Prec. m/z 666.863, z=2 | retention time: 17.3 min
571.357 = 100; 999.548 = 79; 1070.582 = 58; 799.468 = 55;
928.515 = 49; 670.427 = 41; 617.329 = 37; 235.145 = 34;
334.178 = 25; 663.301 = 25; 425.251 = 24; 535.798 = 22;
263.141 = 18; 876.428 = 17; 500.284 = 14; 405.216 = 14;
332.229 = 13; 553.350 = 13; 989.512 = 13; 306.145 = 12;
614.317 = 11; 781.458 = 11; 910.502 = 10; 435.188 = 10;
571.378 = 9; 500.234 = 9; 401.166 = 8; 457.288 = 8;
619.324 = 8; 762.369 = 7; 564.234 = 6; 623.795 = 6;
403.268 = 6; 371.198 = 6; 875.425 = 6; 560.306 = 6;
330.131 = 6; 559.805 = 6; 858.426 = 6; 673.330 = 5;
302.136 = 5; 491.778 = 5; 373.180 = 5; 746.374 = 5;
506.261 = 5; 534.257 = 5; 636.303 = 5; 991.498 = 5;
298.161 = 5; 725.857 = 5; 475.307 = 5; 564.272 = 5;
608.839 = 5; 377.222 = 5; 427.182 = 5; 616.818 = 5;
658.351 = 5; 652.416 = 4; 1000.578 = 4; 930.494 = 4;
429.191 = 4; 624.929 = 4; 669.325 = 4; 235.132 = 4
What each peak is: [(332.229, "y3 +GKK"), (403.268, "y4 +A"), (571.357, "y6 +PA"), (670.427, "y7 +V"), (799.468, "y8 +E"), (928.515, "y9 +E"), (999.548, "y10 +A"), (500.284, "y10^2"), (1070.582, "y11 +A"), (535.798, "y11^2"), (617.329, "y12^2 +Y"), (263.141, "b2 +VY"), (334.178, "b3 +A"), (405.216, "b4 +A"), (534.257, "b5 +E"), (663.301, "b6 +E"), (762.369, "b7 +V"), (781.458, "y8-H2O"), (910.502, "y9-H2O"), (235.145, "a2"), (377.222, "a4"), (506.261, "a5"), (658.351, "prec-NH3^2"), (306.145, "int. YAA"), (330.131, "int. AEE"), (401.166, "int. AAEE"), (425.251, "int. PAAGK"), (435.188, "int. YAAE")]
Best match: VYAAEEVPAAGKK 99%
Modified residues: none | Theoretical neutral mass: 1331.7085 Da | Intensity explained: 75% | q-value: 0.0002 | Measured neutral mass: 1331.711 Da | Specificity: one end was not made by the enzyme

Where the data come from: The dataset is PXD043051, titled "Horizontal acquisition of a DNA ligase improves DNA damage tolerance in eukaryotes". organism=Adineta vaga. Sample conditions: material: whole animal soluble protein extract. Digestion protease: trypsin. Note that the instrument was timsTOF Pro.